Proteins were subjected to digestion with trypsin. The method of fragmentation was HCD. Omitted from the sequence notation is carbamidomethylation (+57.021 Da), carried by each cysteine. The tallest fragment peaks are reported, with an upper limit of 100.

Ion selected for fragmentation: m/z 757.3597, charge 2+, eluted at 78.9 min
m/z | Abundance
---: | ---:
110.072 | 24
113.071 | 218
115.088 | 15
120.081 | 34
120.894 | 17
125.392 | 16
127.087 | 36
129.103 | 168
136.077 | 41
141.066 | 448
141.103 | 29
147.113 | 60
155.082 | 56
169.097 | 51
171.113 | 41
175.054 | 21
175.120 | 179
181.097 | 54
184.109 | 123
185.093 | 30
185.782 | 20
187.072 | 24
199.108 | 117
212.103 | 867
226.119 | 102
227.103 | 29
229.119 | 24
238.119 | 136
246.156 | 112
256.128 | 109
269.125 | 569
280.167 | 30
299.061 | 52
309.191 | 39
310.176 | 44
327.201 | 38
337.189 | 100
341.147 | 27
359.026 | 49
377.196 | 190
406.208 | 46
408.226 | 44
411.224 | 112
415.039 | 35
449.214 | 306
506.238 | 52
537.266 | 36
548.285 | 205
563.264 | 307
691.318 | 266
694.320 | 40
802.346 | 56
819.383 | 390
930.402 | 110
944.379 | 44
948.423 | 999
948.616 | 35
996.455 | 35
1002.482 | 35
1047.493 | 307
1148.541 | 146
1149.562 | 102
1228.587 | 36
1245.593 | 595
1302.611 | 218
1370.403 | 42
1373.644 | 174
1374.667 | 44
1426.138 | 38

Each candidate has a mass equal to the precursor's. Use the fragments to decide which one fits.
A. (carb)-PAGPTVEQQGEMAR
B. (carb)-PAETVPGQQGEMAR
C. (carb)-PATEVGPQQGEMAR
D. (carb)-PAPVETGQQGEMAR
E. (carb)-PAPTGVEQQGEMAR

(carb)-PAGPTVEQQGEMAR (A). Compare the matched b and y ions: 16 for A, 12 for B, 11 for C, 13 for D and 13 for E.

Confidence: secure
Fragment matches: 113.07 a1+; 127.09 int. GP-CO; 141.07 b1+; 155.08 int. GP; 171.11 int. PT-CO; 175.12 y1+; 181.10 int. PT-H2O; 184.11 a2+; 187.07 int. GE; 199.11 int. PT; 212.10 b2+; 226.12 int. AGP; 229.12 int. VE; 238.12 int. GPT-H2O; 246.16 y2+; 256.13 int. GPT; 269.13 b3+; 377.20 y3+; 449.21 b5-H2O+; 506.24 y4+; 548.29 b6-H2O+; 563.26 y5+; 691.32 y6+; 802.35 y7-NH3+; 819.38 y7+; 930.40 y8-H2O+; 948.42 y8+; 1047.49 y9+; 1148.54 y10+; 1245.59 y11+; 1302.61 y12+; 1373.64 y13+